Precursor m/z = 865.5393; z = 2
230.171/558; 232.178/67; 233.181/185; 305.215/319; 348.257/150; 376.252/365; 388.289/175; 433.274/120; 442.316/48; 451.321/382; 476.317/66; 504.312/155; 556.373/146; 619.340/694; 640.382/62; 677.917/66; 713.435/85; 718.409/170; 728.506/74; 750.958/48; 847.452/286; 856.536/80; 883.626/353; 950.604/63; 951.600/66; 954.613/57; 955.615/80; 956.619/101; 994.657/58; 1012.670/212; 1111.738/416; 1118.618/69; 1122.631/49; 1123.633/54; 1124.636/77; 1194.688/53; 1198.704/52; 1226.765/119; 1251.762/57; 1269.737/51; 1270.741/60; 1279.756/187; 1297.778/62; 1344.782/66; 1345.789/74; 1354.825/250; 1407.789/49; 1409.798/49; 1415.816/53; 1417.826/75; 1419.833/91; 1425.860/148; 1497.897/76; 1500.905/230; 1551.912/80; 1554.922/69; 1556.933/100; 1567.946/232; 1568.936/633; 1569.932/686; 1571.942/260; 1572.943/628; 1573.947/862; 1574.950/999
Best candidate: [+304.2071]-AGADVEK[+304.2071]K[+304.2071] (0.99)
PTMs: a TMTpro tag on the N-terminus, a TMTpro tag on K7 and a TMTpro tag on K8
Precursor mass error: +4.9 ppm
Bonds covered: 7 of 7
Protein match: Urocanate hydratase (Uroc1, Q8VC12)
Residues: 414-421
Neutral mass: 1729.064 Da
Order not fixed by the main ion series: none
Interpreted peaks: [(451.321, "y1"), (883.626, "y2"), (1012.670, "y3"), (1111.738, "y4"), (556.373, "y4++"), (1226.765, "y5"), (1354.825, "y7"), (677.917, "y7++"), (376.252, "b1"), (433.274, "b2"), (504.312, "b3"), (619.340, "b4"), (718.409, "b5"), (847.452, "b6"), (1279.756, "b7"), (640.382, "b7++"), (994.657, "y3-H2O"), (348.257, "a1"), (476.317, "a3"), (1251.762, "a7"), (856.536, "p-H2O++"), (305.215, "cleaved tag")]

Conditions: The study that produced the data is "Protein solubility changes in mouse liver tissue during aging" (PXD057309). The biological material was derived from Mus musculus. Sample conditions: run type: fraction series; material: liver; fraction: 40. Enzymatic digestion was performed using trypsin. Precursors were fragmented using HCD; instrument: Orbitrap Exploris 480.